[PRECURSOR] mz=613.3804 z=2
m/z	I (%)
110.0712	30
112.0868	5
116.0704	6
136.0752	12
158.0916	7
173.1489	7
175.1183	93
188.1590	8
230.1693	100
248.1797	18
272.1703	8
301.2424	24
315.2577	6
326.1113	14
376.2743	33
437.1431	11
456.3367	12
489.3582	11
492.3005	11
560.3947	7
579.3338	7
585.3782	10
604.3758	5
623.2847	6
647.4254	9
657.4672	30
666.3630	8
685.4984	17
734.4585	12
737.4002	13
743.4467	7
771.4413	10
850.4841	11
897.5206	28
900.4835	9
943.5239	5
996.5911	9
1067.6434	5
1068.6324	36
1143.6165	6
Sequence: [TMT6plex]-VYSSAIK[TMT6plex]
ID confidence: near certain
Modified residues: a TMT 6/10/11-plex tag on the N-terminus and a TMT 6/10/11-plex tag on K7; Chemical formula: C51[13C]8H98N10[15N]2O15; Calculated monoisotopic mass: 1224.7484 Da; Share of listed intensity explained: 44%; Bond coverage: 6 of 6; Protein match: FAS1 domain-containing protein (NEMVEDRAFT_v1g957, A7SGF8); Protein positions: 90-96; Organism: Nematostella vectensis; Precursor neutral mass: 1224.746 Da
Assigned peaks: 136.0752 imm Y | 230.1693 cleaved tag | 301.2424 a1 | 376.2743 y1 | 489.3582 y2 | 492.3005 b2 | 560.3947 y3 | 579.3338 b3 | 604.3758 p-H2O 2+ | 647.4254 y4 | 666.3630 b4 | 734.4585 y5 | 737.4002 b5 | 850.4841 b6 | 897.5206 y6

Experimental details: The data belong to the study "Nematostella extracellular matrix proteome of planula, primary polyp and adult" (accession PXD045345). Organism: Nematostella vectensis. Sample conditions: material: decellularized mesoglea (extracellular matrix). Proteins were digested with trypsin. MS/MS acquired on Q Exactive.